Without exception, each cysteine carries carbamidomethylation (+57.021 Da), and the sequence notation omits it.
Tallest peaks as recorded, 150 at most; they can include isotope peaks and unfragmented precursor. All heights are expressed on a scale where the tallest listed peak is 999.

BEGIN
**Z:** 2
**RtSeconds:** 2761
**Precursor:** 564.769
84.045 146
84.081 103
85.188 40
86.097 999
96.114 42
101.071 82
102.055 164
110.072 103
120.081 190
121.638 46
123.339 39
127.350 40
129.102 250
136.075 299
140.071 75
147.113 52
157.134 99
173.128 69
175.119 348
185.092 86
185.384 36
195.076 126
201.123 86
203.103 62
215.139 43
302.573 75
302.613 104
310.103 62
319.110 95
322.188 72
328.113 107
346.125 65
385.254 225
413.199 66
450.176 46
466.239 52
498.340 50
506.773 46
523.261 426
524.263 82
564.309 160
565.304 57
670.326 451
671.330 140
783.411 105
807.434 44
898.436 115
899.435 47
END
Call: ETDLFGYQR
Probability correct: 99%
Modified residues: none
Elemental formula: C50H73N13O17
Theoretical neutral mass: 1127.5247 Da
Bond coverage: 6 of 8
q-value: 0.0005
Source protein: Uncharacterized protein (ASPBRDRAFT_180929, A0A1L9UGB3)
Protein positions: 295-303
Organism: Aspergillus brasiliensis
Neutral mass: 1127.523 Da
Stretches of unproven order: E1-T2, Y7-Q8
Annotation: 84.045 immonium E-18, 86.097 immonium L/I, 101.071 immonium Q, 102.055 a1, 120.081 immonium F, 136.075 immonium Y, 175.119 y1, 203.103 a2, 328.113 b3-18, 346.125 b3, 466.239 y3, 523.261 y4, 524.263 y4 iso1, 670.326 y5, 671.330 y5 iso1, 783.411 y6, 898.436 y7, 899.435 y7 iso1

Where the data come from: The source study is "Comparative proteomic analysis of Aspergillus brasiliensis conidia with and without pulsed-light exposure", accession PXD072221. The sample comes from Aspergillus brasiliensis CBS 101740. Experimental condition: strain: CBS 101740; material: conidia; treatment: untreated control; dose: 0 J/cm2. The proteins underwent trypsin digestion. What were the spectra measured on? Q Exactive HF.